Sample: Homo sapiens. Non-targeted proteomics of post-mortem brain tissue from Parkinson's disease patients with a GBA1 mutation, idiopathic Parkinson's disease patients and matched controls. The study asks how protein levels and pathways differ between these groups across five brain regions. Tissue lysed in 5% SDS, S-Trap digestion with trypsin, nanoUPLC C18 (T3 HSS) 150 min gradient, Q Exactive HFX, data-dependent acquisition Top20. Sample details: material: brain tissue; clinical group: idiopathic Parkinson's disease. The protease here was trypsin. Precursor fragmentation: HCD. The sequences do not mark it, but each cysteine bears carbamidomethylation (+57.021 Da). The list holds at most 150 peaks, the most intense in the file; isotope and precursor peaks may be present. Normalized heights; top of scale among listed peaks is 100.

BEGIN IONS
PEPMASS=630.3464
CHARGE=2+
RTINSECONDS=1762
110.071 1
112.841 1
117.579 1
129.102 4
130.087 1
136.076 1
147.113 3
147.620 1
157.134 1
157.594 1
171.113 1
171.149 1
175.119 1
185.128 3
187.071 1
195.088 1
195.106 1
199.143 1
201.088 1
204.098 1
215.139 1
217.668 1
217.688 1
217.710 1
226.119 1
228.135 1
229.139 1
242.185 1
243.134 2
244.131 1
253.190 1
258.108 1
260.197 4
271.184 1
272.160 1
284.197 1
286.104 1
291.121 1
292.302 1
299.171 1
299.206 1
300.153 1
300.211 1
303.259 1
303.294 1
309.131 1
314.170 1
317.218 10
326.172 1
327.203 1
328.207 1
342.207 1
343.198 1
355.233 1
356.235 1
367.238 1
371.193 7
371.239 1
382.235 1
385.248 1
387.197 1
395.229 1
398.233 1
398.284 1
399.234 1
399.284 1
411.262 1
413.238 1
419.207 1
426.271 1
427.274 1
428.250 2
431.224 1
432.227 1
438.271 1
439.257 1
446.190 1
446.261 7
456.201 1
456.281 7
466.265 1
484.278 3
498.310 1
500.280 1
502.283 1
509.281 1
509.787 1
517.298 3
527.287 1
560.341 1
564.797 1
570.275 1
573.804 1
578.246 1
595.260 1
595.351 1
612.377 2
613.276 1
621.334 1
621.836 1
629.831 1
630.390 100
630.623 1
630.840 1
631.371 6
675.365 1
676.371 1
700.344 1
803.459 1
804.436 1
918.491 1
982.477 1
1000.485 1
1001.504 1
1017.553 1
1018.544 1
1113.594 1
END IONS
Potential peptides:
* IEVDKN[+0.9840]GKDLK	0.99
Modified residues: deamidation on N6
Molecular formula: C54H94N14O20
Theoretical neutral mass: 1258.6769 Da
Matched intensity: 10%
Bonds covered: 8 of 10
From protein: Versican core protein (VCAN, P13611)
Residues: 69-79
Neutral mass: 1258.678 Da
Identified fragments: 129.10 y(1)-18 | 130.09 y(1)-17 | 147.11 y(1) | 215.14 a(2) | 242.19 y(2)-18 | 243.13 b(2) | 260.20 y(2) | 272.16 y(5)-17^2 | 342.21 b(3) | 500.28 y(9)-18^2 | 509.28 y(9)^2 | 509.79 y(9)^2 iso1 | 560.34 y(5) | 564.80 y(10)-18^2 | 573.80 y(10)^2 | 621.33 prec-18^2 | 621.84 prec-18^2 iso1 | 675.37 y(6) | 676.37 y(6) iso1 | 700.34 b(6) | 803.46 y(7) | 918.49 y(8) | 982.48 b(9)-18 | 1000.49 b(9) | 1017.55 y(9) | 1113.59 b(10)